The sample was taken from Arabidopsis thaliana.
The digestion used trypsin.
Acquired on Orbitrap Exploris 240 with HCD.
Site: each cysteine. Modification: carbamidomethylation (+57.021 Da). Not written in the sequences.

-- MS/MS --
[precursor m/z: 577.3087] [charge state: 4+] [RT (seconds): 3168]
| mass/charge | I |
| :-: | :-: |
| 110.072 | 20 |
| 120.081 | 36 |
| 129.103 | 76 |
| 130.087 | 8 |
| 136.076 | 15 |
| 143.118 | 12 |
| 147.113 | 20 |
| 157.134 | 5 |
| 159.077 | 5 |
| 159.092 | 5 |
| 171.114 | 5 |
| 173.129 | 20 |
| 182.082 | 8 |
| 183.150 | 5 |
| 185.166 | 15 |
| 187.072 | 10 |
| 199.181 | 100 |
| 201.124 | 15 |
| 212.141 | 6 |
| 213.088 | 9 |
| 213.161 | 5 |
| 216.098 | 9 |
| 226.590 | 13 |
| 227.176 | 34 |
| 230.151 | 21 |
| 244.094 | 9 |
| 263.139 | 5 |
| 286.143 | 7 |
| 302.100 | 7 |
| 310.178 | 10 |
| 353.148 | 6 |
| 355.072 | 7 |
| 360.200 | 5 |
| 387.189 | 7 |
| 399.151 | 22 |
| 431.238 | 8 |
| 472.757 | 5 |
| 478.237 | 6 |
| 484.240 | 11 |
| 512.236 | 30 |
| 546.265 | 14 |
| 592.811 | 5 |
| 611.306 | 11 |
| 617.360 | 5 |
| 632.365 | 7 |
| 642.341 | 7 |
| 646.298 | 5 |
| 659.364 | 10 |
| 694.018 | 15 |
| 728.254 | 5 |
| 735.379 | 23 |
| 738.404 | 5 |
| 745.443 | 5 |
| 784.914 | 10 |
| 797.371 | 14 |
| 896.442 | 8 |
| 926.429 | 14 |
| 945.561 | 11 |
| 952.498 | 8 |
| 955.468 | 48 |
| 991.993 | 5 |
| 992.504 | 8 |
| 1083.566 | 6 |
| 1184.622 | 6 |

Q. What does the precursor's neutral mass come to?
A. M = (m/z − 1.00728) × 4 = 2305.206 Da.

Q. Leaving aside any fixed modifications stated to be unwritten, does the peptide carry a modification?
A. Yes. On the peptide: deamidation on N4.

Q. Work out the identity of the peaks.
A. y1 at 147.11; y2 at 310.18; y7 at 955.47; y7++ at 478.24; y8 at 1083.57; y9 at 1184.62; y9++ at 592.81; y10++ at 642.34; y12++ at 735.38; y13++ at 784.91; y17++ at 991.99; y18+++ at 694.02; b2 at 227.18; b7 at 738.40; y1-H2O at 129.10; y1-NH3 at 130.09; a2 at 199.18; internal GE-CO at 159.08; internal VT-CO at 173.13; internal IV-CO at 185.17; internal GE at 187.07; internal VT at 201.12; internal TK-H2O at 212.14; internal PN(deam) at 213.09; internal IV at 213.16; internal TK at 230.15; internal VGE at 286.14; internal N(deam)GE at 302.10; internal GEVT at 387.19; internal PN(deam)GE at 399.15; internal PN(deam)GEI at 512.24; internal PN(deam)GEIV at 611.31; internal PYTFH at 646.30; imm. H at 110.07; imm. F at 120.08; imm. Y at 136.08

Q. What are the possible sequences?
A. IIPN(deam)GEIVGEVTKPYTFHYK 0.90

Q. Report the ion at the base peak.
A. m/z 199.181 corresponds to a2, i.e. the first 2 residues (II), charge 1+, minus CO.

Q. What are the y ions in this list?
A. y1, y2, y7, y8, y9, y10, y12, y13, y17 and y18.